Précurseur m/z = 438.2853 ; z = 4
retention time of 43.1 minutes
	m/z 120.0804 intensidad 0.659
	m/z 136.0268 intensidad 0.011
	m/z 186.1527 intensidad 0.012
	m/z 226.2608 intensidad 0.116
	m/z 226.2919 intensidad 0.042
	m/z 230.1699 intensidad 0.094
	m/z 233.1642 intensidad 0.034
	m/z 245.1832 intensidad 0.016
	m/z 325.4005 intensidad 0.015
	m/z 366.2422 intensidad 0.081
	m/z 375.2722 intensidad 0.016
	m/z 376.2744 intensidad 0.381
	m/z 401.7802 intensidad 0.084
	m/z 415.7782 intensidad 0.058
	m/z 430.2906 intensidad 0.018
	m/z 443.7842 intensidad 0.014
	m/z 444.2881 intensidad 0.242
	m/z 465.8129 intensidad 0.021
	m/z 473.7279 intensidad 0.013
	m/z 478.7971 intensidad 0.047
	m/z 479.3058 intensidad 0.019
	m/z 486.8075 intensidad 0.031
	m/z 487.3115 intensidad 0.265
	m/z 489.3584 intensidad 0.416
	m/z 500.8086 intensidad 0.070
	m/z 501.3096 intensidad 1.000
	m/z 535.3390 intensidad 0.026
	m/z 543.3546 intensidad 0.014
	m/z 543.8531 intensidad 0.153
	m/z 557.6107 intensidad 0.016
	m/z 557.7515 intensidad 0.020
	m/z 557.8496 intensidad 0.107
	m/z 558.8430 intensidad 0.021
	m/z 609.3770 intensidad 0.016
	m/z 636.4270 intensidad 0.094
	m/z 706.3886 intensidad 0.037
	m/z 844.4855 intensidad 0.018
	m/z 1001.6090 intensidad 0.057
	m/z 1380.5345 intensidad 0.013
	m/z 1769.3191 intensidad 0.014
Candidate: (tmt)-K(tmt)SGVGNIFIK(tmt) (prob. 99%)
Elemental formula: C73[13C]12H143N16[15N]3O19
Explained intensity: 73%
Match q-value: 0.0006
Order taken from the database: K1-G3
Ion assignments:
120.0804: immonium F
230.1699: whole tag
245.1832: y2^2
366.2422: b3^2
376.2744: y1
415.7782: b4^2
444.2881: b5^2
489.3584: y2
501.3096: b6^2
557.8496: b7^2
636.4270: y3
1001.6090: b6

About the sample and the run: The sample comes from Homo sapiens. Experimental condition: strain: SaOS-2; material: osteosarcoma cells; tmt mix: MST4 overexpression and empty vector control, three replicates each. Protein cleavage by trypsin. Instrument = Orbitrap Fusion; fragmentation = HCD.